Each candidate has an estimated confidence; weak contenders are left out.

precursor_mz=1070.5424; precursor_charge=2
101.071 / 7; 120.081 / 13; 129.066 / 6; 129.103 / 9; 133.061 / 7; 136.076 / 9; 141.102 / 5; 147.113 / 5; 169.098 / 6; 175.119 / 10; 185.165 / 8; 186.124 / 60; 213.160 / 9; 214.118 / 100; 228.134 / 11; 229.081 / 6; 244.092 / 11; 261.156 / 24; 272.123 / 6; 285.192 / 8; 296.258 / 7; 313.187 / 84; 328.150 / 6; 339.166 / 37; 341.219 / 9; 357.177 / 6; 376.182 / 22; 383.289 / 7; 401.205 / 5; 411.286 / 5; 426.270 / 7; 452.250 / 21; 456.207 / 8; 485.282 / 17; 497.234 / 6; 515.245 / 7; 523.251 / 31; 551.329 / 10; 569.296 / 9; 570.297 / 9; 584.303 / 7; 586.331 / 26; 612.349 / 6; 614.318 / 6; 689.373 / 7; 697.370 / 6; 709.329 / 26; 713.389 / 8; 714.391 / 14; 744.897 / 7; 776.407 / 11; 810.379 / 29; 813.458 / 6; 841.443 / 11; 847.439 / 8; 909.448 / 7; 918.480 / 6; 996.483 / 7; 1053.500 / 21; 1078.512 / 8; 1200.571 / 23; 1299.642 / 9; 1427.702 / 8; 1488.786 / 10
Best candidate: NVVLGETGAVFGSVTWFDGGK (confidence 0.99)
Modifications: none | Calculated monoisotopic mass: 2139.0637 Da | Precursor mass error: +3.1 ppm | Matched intensity: 61% | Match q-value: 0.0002 | Taxon: Arabidopsis thaliana | Observed mass: 2139.070 Da
Ions assigned: 147.113 = y1, 261.156 = y3, 376.182 = y4, 523.251 = y5, 709.329 = y6, 810.379 = y7, 909.448 = y8, 996.483 = y9, 1053.500 = y10, 1200.571 = y11, 1299.642 = y12, 1427.702 = y14, 214.118 = b2, 313.187 = b3, 426.270 = b4, 713.389 = b7, 841.443 = b9, 129.103 = y1-18, 186.124 = a2, 285.192 = a3, 101.071 = internal GA-28, 129.066 = internal GA, 185.165 = internal VL-28, 213.160 = internal VL, 228.134 = internal GAV, 401.205 = internal LGET, 120.081 = F immonium

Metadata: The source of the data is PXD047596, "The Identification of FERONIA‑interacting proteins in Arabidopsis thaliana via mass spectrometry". Source species: Arabidopsis thaliana. For digestion, trypsin was used. The measurements used Q Exactive HF-X as the mass spectrometer and HCD for fragmentation.